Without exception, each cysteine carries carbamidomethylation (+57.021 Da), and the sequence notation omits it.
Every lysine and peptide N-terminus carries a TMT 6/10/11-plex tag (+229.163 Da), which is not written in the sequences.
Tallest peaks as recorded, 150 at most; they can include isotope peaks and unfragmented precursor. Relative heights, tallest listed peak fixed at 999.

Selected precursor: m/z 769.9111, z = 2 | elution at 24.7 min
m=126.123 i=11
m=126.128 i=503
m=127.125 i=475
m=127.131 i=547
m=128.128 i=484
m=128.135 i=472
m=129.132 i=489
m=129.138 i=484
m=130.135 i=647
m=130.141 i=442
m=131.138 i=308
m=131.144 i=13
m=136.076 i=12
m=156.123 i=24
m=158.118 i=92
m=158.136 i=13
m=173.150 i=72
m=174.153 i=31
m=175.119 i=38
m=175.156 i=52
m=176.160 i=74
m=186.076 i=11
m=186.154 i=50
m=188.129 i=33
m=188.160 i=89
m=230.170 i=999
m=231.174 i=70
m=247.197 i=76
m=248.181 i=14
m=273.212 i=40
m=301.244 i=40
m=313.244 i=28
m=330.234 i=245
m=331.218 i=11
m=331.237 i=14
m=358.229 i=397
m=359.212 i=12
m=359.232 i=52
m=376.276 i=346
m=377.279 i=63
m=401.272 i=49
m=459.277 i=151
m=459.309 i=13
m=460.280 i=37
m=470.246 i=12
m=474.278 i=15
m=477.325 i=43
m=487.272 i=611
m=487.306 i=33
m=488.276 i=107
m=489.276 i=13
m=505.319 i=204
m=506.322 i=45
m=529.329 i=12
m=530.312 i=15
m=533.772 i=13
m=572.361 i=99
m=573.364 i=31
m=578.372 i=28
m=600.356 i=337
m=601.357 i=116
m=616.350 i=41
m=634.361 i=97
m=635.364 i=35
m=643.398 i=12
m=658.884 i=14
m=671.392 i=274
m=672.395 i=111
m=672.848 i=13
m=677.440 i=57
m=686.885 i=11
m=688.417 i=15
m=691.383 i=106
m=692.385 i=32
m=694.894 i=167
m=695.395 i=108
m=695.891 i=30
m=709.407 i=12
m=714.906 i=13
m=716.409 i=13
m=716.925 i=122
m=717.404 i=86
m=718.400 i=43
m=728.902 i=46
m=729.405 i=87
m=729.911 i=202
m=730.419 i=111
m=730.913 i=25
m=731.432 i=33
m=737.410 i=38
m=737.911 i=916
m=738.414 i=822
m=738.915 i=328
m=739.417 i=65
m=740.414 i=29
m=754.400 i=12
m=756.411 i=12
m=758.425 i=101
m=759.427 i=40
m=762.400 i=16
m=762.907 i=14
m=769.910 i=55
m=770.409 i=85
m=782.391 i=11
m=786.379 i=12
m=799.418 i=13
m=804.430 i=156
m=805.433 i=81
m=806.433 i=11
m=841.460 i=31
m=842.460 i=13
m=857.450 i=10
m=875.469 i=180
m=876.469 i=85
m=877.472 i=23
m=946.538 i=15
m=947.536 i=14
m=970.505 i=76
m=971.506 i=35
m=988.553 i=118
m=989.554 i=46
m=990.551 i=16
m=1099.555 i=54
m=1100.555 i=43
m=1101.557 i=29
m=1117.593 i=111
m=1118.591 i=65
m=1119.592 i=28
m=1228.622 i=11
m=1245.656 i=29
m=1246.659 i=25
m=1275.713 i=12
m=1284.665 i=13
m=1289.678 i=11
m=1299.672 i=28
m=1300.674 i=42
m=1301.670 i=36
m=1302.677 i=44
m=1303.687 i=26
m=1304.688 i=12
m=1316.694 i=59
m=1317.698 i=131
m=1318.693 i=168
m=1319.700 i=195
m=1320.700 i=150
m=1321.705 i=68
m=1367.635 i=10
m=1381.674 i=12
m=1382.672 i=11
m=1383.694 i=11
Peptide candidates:
1. QELASM(ox)EEK (prob. 99%)
Theoretical neutral mass: 1537.8064 Da
Error: +0.8 ppm
Share of listed intensity explained: 78%
Bond coverage: 8 of 8
Precursor neutral mass: 1537.808 Da
Matched peaks:
ion	m/z
reporter	126.123
reporter	126.128
reporter	127.125
reporter	127.131
reporter	128.128
reporter	128.135
reporter	129.132
reporter	129.138
reporter	130.135
reporter	130.141
reporter	131.138
reporter	131.144
tag ion	230.170
tag ion+i	231.174
a1	330.234
a1+i	331.237
b1	358.229
b1+i	359.232
y1	376.276
y1+i	377.279
a2	459.277
a2+i	460.280
b2	487.272
y2-H2O	487.306
b2+i	488.276
b2+2i	489.276
y2	505.319
y2+i	506.322
a3	572.361
a3+i	573.364
b3	600.356
b3+i	601.357
y3-H2O	616.350
y3	634.361
y3+i	635.364
a4	643.398
b4	671.392
b4+i	672.395
p-CH4SO^2	737.911
p-CH4SO^2+i	738.414
p-CH4SO^2+2i	738.915
p-CH4SO^2+3i	739.417
b5	758.425
b5+i	759.427
p^2	769.910
p^2+i	770.409
y5-CH4SO	804.430
y5-CH4SO+i	805.433
y5-CH4SO+2i	806.433
b6-CH4SO	841.460
b6-CH4SO+i	842.460
y6-CH4SO	875.469
y6-CH4SO+i	876.469
y6-CH4SO+2i	877.472
b7-CH4SO	970.505
b7-CH4SO+i	971.506
y7-CH4SO	988.553
y7-CH4SO+i	989.554
y7-CH4SO+2i	990.551
b8-CH4SO	1099.555
b8-CH4SO+i	1100.555
b8-CH4SO+2i	1101.557
y8-CH4SO	1117.593
y8-CH4SO+i	1118.591
y8-CH4SO+2i	1119.592

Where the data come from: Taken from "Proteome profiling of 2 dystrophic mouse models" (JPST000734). organism=Mus musculus. Experimental condition: strain: C57BL/6 background; material: tibialis anterior muscle; health: mixed: healthy and Duchenne muscular dystrophy models; time: 80 weeks of age; multiplexed genotypes: wild type, mdx, mdx52 (3 mice each); fraction: IEF fraction 35. The peptides result from digestion with trypsin. These are HCD spectra acquired on Q Exactive.